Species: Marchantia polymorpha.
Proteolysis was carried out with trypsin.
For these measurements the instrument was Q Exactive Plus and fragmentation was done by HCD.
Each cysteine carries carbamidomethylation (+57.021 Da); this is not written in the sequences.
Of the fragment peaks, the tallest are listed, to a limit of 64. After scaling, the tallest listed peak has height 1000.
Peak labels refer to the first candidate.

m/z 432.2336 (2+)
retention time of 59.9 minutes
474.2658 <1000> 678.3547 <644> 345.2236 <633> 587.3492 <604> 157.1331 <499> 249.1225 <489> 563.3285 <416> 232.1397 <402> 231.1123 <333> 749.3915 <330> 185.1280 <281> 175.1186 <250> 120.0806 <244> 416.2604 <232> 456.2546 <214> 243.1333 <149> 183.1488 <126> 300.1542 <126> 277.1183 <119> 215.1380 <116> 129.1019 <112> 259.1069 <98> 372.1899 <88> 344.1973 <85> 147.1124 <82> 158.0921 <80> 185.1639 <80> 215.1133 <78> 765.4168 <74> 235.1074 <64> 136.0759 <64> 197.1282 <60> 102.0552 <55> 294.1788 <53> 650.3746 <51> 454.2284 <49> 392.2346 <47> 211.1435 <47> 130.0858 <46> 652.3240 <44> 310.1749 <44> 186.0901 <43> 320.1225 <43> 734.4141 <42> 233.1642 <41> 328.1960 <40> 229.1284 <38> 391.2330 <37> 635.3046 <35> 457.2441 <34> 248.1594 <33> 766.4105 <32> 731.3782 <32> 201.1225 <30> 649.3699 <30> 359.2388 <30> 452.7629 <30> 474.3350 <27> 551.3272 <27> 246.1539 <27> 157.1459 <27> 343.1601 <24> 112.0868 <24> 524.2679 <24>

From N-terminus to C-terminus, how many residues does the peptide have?
7 residues long.

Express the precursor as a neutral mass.
Take the m/z, subtract 1.00728, multiply what remains by 2, and you get 862.453 Da.

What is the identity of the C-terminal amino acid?
Arginine, R.

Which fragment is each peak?
| m/z | ion |
|---|---|
| 175.1186 | y(1) +R |
| 232.1397 | y(2) +G |
| 345.2236 | y(3) +I |
| 474.2658 | y(4) +E |
| 587.3492 | y(5) +I |
| 294.1788 | y(5)++ |
| 734.4141 | y(6) +F |
| 277.1183 | b(2) +EF |
| 158.0921 | y(1)-NH3 |
| 215.1133 | y(2)-NH3 |
| 328.1960 | y(3)-NH3 |
| 456.2546 | y(4)-H2O |
| 457.2441 | y(4)-NH3 |
| 259.1069 | b(2)-H2O |
| 372.1899 | b(3)-H2O |
| 102.0552 | a(1) |
| 249.1225 | a(2) |
| 215.1380 | int IE-CO |
| 243.1333 | int IE |
| 300.1542 | int EIG |
| 112.0868 | R-NH3 immonium |
| 120.0806 | F immonium |

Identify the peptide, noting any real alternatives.
1) EFIEIGR (99%)

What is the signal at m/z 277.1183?
The peak at m/z 277.1183 is b(2): the first 2 residues (EF), charge 1+.